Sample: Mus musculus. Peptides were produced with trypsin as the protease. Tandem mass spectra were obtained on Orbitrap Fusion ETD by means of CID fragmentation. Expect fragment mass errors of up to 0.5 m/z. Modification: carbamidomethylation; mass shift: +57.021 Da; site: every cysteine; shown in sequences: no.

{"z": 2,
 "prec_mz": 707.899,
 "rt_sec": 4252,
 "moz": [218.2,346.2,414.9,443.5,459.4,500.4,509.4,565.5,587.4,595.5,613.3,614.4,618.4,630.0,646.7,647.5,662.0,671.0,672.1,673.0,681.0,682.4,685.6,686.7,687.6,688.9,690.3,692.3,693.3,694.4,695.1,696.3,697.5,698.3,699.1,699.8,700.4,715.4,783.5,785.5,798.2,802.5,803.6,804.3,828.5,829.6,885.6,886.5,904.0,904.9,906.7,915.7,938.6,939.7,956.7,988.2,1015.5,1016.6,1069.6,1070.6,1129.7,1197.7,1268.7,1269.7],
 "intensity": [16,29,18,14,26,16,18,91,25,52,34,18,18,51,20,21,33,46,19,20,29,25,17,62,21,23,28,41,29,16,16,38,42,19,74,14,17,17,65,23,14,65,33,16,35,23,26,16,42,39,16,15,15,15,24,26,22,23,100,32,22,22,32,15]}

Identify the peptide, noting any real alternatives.
(carb)-IIETLSQQLQAK, high, 90%

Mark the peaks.
218.2 y2+ | 346.2 y3+ | 459.4 y4+ | 500.4 b4+ | 587.4 y5+ | 595.5 b5-H2O+ | 613.3 b5+ | 614.4 b5+ isotope | 630.0 y11++ | 682.4 b6-H2O+ | 699.1 precursor-H2O++ | 700.4 b6+ | 715.4 y6+ | 785.5 y7-NH3+ | 802.5 y7+ | 803.6 y7+ isotope | 828.5 b7+ | 829.6 b7+ isotope | 915.7 y8+ | 938.6 b8-H2O+ | 956.7 b8+ | 1016.6 y9+ | 1069.6 b9+ | 1070.6 b9+ isotope | 1197.7 b10+ | 1268.7 b11+ | 1269.7 b11+ isotope

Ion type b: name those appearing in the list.
b4, b5, b6, b7, b8, b9, b10 and b11.